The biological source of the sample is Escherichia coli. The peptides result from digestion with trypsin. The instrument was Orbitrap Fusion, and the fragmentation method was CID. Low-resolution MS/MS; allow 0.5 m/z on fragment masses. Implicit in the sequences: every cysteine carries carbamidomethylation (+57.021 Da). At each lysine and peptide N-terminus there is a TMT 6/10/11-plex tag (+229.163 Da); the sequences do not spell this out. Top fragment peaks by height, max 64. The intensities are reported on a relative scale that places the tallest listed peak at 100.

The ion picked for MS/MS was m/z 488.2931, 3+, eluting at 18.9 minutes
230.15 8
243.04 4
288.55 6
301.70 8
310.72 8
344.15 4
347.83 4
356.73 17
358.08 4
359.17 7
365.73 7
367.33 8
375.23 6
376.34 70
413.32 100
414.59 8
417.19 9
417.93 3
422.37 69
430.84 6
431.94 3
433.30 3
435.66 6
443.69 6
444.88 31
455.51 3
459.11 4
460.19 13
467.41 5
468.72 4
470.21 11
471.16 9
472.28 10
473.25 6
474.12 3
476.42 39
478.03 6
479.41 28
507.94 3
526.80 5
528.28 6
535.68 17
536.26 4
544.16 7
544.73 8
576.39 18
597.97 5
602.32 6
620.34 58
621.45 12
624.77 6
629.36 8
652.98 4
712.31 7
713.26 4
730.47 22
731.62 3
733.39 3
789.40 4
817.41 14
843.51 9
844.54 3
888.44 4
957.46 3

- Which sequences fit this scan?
  AGGITTLEDK
Confidence in the match: very strong, 99%
Other possibilities: none found

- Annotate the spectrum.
  356.73: b6-H2O 2+; 365.73: b6 2+; 367.33: y4 2+; 376.34: y1; 413.32: b7-H2O 2+; 417.93: y5 2+; 422.37: b7 2+; 528.28: b4; 602.32: y3-H2O; 620.34: y3; 621.45: y3 iso1; 629.36: b5; 730.47: b6; 731.62: b6 iso1; 733.39: y4; 843.51: b7; 844.54: b7 iso1

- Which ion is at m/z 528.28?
  The m/z 528.28 peak is b4, meaning the first 4 residues (AGGI), charge 1+.